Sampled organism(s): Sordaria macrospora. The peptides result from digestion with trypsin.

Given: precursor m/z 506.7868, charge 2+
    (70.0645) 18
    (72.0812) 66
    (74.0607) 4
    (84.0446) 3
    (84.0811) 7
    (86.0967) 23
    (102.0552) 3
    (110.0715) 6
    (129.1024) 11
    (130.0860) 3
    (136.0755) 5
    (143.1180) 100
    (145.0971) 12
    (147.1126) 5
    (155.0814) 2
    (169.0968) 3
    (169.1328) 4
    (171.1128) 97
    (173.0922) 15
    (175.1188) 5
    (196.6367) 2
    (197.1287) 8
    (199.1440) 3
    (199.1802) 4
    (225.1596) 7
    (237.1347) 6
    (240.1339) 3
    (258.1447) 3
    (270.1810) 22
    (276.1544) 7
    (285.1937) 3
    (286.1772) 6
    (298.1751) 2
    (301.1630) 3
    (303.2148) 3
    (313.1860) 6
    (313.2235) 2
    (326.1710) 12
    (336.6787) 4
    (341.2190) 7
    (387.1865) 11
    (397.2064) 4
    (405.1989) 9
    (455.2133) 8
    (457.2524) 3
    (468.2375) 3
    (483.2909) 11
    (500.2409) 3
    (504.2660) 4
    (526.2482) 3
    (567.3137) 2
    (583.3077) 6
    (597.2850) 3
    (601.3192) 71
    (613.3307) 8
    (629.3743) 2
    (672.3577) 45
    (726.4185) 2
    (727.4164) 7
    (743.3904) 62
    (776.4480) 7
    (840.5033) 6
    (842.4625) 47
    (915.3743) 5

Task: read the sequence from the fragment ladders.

The precursor ion at m/z 506.7868 carries charge 2+, so its neutral mass is 1011.559 Da.

The y-ion series, read from the C-terminus, with a start of 19.018 (water plus a proton):
y1 147.1126: +128.0948 = K
y2 276.1544: +129.0418 = E
y3 405.1989: +129.0445 = E
y4 504.2660: +99.0671 = V
y5 601.3192: +97.0532 = P
y6 672.3577: +71.0385 = A
y7 743.3904: +71.0327 = A
y8 842.4625: +99.0721 = V
Gap from the last y ion to MH+: 170.10 = perhaps A + V, or G + L/I (order unknown)

The b ladder begins at 1.007 (a proton) and is read from the N-terminus:
b2 171.1128: +170.1055 = perhaps A + V, or G + L/I (order unknown)
b3 270.1810: +99.0682 = V
b4 341.2190: +71.0380 = A

Reading, N- to C-terminus: [170.1055]VAAPVEEK (unresolved stretches are given as masses).

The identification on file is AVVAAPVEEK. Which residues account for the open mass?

Gap 170.1055 -> AV (170.106)
Whole peptide: calculated 1011.560 Da, measured 1011.559.

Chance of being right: 99%
Peak annotations: 143.1180 -> a2, 171.1128 -> b2, 601.3192 -> y5, 72.0812 -> imm(V), 743.3904 -> y7, 842.4625 -> y8, 672.3577 -> y6, 270.1810 -> b3, 70.0645 -> imm(P), 326.1710 -> internal PVE, 129.1024 -> y1-H2O, 387.1865 -> y3-H2O, 405.1989 -> y3, 455.2133 -> internal PVEE, 197.1287 -> internal PV, 276.1544 -> y2, 84.0811 -> imm(K-NH3), 341.2190 -> b4, 583.3077 -> y5-H2O, 147.1126 -> y1, 504.2660 -> y4, 169.1328 -> internal PV-CO, 336.6787 -> y6^2, 397.2064 -> internal APVE, 301.1630 -> y5^2, 199.1440 -> internal VV, 240.1339 -> internal AAP, 258.1447 -> y2-H2O, 130.0860 -> y1-NH3, 84.0446 -> imm(E-H2O), 169.0968 -> internal AP, 102.0552 -> imm(E), 313.2235 -> a4